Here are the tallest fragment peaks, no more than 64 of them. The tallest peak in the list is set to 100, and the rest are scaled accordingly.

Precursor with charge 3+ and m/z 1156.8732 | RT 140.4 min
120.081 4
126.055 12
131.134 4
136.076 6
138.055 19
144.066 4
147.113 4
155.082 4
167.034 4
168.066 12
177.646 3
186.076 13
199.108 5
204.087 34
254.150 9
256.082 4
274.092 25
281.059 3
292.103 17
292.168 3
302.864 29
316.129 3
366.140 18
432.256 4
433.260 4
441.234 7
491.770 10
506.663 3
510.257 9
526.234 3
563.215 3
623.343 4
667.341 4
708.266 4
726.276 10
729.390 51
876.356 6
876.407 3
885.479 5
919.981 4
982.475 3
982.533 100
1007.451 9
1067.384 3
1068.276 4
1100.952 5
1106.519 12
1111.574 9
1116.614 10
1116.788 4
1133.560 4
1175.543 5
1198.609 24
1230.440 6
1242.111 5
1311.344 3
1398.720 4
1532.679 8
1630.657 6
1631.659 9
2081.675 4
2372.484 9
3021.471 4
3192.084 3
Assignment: YSAGTMDPALVS(+79.97)PEMPTLESLSEPGVPAEGLSR
Match confidence: 90%
Error: +2.9 ppm; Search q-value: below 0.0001; Protein match: NUAK family SNF1-like kinase 1 (NUAK1, O60285); Location: 531-563; Observed mass: 3467.598 Da
Labelled peaks:
ion	m/z
y10	982.533
y7	729.390
y12	1198.609
b11	1106.519
y10++	491.770
b7	726.276
y11	1111.574
int PGV	254.150
b10	1007.451
b15 isotope	1631.659
b15-H3PO4	1532.679
int PTLE	441.234
b9-H2O	876.356
imm(Y)	136.076
b15	1630.657
b12-H3PO4	1175.543
int PT	199.108
y9	885.479
b7-H2O	708.266
y14	1398.720
int PG	155.082
y18++	919.981
y4	432.256

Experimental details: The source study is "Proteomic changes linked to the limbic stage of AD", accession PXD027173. Sample source (organism): Homo sapiens. Cryostat sections lysed in SDS/DTT, alkylated, ethanol precipitated; lysines chemically acetylated with NAS-d3 for global/acetylome, or Fe(III)-IMAC phosphopeptide enrichment; tryptic digestion; nanoLC C18 on Q Exactive HF-X, top20 or top15 DDA. Sample details: material: brain tissue, entorhinal cortex; clinical group: Alzheimer's disease (Braak stage III-IV); extract: Fe(III)-IMAC phosphopeptide enrichment. The protease used was trypsin. These are HCD spectra.